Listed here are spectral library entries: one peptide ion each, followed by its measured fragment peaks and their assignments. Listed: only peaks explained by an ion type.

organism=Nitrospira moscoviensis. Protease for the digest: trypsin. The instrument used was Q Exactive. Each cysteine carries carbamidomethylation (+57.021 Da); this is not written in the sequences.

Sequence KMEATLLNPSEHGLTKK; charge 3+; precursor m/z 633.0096
147.112 ... 38 "y1" | 199.179 ... 40 "internal-LL-CO" | 215.138 ... 35 "internal-TL" | 227.176 ... 19 "internal-LL" | 230.148 ... 19 "internal-TK" | 260.141 ... 19 "b2"
261.090 ... 20 "internal-ME" | 342.215 ... 21 "y6²⁺" | 371.171 ... 19 "b3-H2O" | 498.775 ... 64 "y9²⁺" | 508.213 ... 16 "internal-PSEHG" | 546.359 ... 52 "y5"
561.264 ... 28 "b5" | 656.341 ... 21 "b6-H2O" | 674.356 ... 50 "b6" | 683.419 ... 37 "y6" | 787.435 ... 45 "b7" | 901.475 ... 32 "b8"
978.523 ... 19 "y9-H2O" | 996.538 ... 100 "y9" | 1110.588 ... 39 "y10"
Conf.: 99%

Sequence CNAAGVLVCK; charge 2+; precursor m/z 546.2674
84.081 ... 61 "imm(K-NH3)" | 86.097 ... 82 "imm(L/I)" | 129.102 ... 69 "y1-H2O" | 130.086 ... 17 "y1-NH3" | 133.042 ... 86 "a1" | 147.112 ... 39 "y1"
228.132 ... 12 "internal-AGV" | 258.054 ... 35 "b2-NH3" | 260.105 ... 9 "internal-VC" | 270.180 ... 22 "internal-GVL" | 275.079 ... 67 "b2" | 289.131 ... 13 "y2-H2O"
299.170 ... 11 "internal-AAGV" | 307.142 ... 100 "y2" | 318.123 ... 9 "a3" | 329.088 ... 32 "b3-NH3" | 341.217 ... 10 "internal-AGVL" | 346.115 ... 46 "b3"
406.209 ... 36 "y3" | 457.145 ... 10 "b5-NH3" | 519.294 ... 33 "y4" | 675.381 ... 43 "y6" | 746.412 ... 19 "y7" | 817.453 ... 20 "y8"
Conf.: 99%

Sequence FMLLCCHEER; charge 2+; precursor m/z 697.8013
104.053 ... 7 "imm(M)" | 110.071 ... 13 "imm(H)" | 120.080 ... 46 "imm(F)" | 158.093 ... 8 "y1-NH3" | 175.118 ... 28 "y1" | 217.136 ... 20 "internal-ML-CO"
245.131 ... 9 "internal-ML" | 251.120 ... 100 "a2" | 274.122 ... 6 "internal-LC" | 279.115 ... 95 "b2" | 304.158 ... 26 "y2" | 392.196 ... 15 "b3"
433.203 ... 8 "y3" | 445.664 ... 12 "y6²⁺" | 502.206 ... 8 "y7²⁺" | 558.747 ... 8 "y8²⁺" | 570.258 ... 13 "y4" | 730.286 ... 21 "y5"
890.321 ... 66 "y6" | 1003.403 ... 60 "y7" | 1116.492 ... 45 "y8"
Conf.: 99%